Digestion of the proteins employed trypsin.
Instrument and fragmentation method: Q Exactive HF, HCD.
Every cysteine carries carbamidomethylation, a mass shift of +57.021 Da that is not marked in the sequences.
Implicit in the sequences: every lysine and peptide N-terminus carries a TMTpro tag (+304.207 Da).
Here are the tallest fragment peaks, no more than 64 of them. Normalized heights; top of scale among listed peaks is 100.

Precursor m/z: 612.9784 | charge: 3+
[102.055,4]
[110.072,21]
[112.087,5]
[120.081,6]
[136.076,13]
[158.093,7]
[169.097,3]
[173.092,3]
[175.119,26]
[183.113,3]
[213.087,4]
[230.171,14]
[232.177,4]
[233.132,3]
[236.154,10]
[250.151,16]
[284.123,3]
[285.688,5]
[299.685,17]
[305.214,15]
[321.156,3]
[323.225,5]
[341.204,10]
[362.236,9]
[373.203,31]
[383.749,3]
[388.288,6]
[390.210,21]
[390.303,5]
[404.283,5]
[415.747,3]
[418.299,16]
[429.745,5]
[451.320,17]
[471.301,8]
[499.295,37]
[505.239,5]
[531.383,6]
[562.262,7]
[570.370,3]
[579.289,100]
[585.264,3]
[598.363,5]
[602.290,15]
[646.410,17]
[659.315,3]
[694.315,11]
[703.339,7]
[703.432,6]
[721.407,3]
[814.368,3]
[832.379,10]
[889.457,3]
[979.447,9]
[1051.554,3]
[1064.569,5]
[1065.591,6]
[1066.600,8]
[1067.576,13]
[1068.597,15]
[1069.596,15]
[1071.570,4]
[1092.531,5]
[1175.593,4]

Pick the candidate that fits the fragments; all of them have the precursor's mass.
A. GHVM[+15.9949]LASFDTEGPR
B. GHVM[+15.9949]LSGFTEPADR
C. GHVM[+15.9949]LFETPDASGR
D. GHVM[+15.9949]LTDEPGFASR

Best fit: C

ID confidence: 99%
Peaks accounted for: 102.055 [immonium E]; 110.072 [immonium H]; 112.087 [immonium R-NH3]; 120.081 [immonium F]; 158.093 [y1-NH3]; 175.119 [y1]; 213.087 [internal PD]; 250.151 [b2++]; 284.123 [internal PDA]; 299.685 [b3++]; 305.214 [cleaved tag]; 362.236 [b1]; 373.203 [b4++]; 390.210 [y4]; 429.745 [b5++]; 471.301 [a2]; 499.295 [b2]; 505.239 [y5]; 570.370 [a3]; 585.264 [y6-NH3]; 598.363 [b3]; 602.290 [y6]; 703.339 [y7]; 814.368 [y8-H2O]; 832.379 [y8]; 979.447 [y9]; 1092.531 [y10]